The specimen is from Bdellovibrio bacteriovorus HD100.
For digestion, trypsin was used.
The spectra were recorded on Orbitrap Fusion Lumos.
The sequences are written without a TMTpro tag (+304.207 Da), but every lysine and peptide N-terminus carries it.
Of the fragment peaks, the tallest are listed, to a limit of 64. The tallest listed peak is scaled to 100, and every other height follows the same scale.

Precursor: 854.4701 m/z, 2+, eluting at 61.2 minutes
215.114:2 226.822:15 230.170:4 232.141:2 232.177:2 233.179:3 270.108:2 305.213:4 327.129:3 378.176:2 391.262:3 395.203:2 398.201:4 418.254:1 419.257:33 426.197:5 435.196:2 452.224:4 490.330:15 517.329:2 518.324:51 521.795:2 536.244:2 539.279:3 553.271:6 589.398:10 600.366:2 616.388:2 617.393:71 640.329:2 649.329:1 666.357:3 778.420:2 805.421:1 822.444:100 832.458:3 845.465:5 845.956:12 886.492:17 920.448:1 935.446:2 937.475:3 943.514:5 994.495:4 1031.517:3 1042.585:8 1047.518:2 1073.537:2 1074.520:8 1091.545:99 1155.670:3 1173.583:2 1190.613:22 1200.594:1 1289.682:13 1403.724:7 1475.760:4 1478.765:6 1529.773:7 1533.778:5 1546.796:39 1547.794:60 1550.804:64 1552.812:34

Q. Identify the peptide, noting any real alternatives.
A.
1. NVVPGDGVITGYGR (firm, 99%)

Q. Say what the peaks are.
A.
215.114  y(2)-NH3
232.141  y(2)
270.108  int PGD
305.213  tag ion
327.129  int PGDG
378.176  y(3)-NH3
391.262  a(1)
395.203  y(3)
419.257  b(1)
426.197  int PGDGV
435.196  y(4)-NH3
452.224  y(4)
490.330  a(2)
518.324  b(2)
536.244  y(5)-NH3
539.279  int PGDGVI
553.271  y(5)
589.398  a(3)
600.366  b(3)-NH3
617.393  b(3)
649.329  y(6)-NH3
666.357  y(6)
805.421  y(8)-NH3
822.444  y(8)
845.465  parent-H2O++
845.956  parent-NH3++
886.492  b(6)
920.448  y(9)-NH3
937.475  y(9)
943.514  b(7)
994.495  y(10)
1042.585  b(8)
1073.537  y(11)-H2O
1074.520  y(11)-NH3
1091.545  y(11)
1155.670  b(9)
1173.583  y(12)-NH3
1190.613  y(12)
1289.682  y(13)

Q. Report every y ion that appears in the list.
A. y2, y3, y4, y5, y6, y8, y9, y10, y11, y12 and y13.

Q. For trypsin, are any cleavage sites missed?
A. Missed sites: 0.